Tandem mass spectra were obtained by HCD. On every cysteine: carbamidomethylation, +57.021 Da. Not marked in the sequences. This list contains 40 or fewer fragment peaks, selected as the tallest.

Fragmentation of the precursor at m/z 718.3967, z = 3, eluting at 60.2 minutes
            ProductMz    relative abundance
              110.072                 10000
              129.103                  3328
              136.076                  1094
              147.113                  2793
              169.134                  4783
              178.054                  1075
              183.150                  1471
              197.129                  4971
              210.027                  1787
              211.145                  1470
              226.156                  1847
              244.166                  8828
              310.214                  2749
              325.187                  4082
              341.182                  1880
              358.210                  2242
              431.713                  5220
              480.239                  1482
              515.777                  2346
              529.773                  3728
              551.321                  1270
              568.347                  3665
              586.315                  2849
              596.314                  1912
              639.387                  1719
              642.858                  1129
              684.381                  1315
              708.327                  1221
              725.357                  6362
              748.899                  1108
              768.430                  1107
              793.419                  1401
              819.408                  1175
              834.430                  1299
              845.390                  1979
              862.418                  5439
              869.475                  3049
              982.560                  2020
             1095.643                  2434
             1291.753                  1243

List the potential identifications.
#1 [Carbamyl]-RVAPEEHPVLLTEAPLNPK, 99%

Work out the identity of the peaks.
immonium H = 110.072, y(2) = 244.166, b(6) = 725.357, b(7) = 862.418, b(7)^2 = 431.713, PV internal = 197.129, PV-CO internal = 169.134, PLN internal = 325.187, b(9)^2 = 529.773, y(5) = 568.347, y(1)-H2O = 129.103, y(8) = 869.475, b(10)^2 = 586.315, y(1) = 147.113, PVL internal = 310.214, y(10) = 1095.643, y(3) = 358.210, y(9) = 982.560, b(7)-NH3 = 845.390, b(5) = 596.314, y(3)-NH3 = 341.182, y(2)-H2O = 226.156, y(6) = 639.387, b(8)^2 = 480.239, PL-CO internal = 183.150, PL internal = 211.145, b(14)^2 = 793.419, b(12)-H2O^2 = 684.381, y(5)-NH3 = 551.321, y(12) = 1291.753, b(6)-NH3 = 708.327, b(11)^2 = 642.858, b(13)-H2O^2 = 748.899, y(7) = 768.430

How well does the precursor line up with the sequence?
The error is +2.0 ppm, given a calculated m/z of 718.3953.